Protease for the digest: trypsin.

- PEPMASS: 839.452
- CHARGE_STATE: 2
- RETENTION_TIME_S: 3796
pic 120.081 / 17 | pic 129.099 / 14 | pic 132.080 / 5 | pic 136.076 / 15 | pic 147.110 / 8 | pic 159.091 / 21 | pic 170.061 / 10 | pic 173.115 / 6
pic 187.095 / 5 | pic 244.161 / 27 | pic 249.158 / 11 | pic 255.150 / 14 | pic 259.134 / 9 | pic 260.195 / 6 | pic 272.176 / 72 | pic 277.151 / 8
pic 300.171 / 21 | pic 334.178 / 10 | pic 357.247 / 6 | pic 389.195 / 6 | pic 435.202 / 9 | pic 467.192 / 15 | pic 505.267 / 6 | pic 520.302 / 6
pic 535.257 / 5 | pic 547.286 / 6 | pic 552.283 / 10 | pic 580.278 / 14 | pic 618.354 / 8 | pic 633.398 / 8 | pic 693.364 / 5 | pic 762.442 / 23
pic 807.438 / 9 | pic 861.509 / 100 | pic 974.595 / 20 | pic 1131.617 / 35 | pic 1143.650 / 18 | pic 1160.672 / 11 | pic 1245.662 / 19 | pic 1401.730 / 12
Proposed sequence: YLGVNPNLFIIGSDR 90%
Formula: C77H120N20O22; Calculated monoisotopic mass: 1676.8886 Da; Bond coverage: 6 of 14; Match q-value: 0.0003; Measured neutral mass: 1676.889 Da; Order not fixed by the main ion series: Y1-L2, P6-L8, F9-I10, I11-R15
Labelled peaks: {"120.081": "imm F", "136.076": "imm Y", "249.158": "a2", "277.151": "b2", "334.178": "b3", "547.286": "b5", "807.438": "y7", "1131.617": "b10", "1245.662": "y11", "1401.730": "y13"}